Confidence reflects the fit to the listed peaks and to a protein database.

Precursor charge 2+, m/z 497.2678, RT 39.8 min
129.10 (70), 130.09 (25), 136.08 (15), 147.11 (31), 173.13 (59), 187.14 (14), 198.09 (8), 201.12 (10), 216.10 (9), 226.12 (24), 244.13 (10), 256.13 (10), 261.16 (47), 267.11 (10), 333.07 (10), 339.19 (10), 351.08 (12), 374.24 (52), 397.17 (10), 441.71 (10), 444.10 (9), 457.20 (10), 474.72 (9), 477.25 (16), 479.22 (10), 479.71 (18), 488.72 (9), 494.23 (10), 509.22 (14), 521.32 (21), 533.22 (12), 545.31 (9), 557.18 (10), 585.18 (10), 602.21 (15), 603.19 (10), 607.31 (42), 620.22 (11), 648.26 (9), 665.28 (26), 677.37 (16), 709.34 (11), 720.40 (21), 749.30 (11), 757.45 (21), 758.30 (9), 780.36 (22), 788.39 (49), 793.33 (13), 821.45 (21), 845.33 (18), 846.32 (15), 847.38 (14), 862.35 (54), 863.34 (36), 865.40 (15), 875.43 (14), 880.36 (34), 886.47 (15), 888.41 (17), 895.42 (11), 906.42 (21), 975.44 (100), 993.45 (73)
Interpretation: ATTLLTMDK (0.85) or ATTLLEAM[+15.9949]K (0.05)
Modifications: none; Formula: C42H76N10O15S; Intensity explained: 18%; Bond coverage: 5 of 8; Precursor neutral mass: 992.521 Da
Marked peaks for the leading candidate: y1-H2O = 129.10; y1-NH3 = 130.09; y1 = 147.11; y2-H2O = 244.13; b3-H2O = 256.13; y4 = 494.23; y5 = 607.31; y6 = 720.40; y7 = 821.45

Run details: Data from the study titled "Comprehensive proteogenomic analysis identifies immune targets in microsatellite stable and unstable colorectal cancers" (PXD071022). The sample material stems from Homo sapiens. Sample details: material: primary tumor tissue (colon); clinical group: gastrointestinal stromal tumor; extract: HLA class I peptides (W6/32 immunoprecipitation). The peptides were not produced by a protease digestion step. Which instrument? Orbitrap Ascend.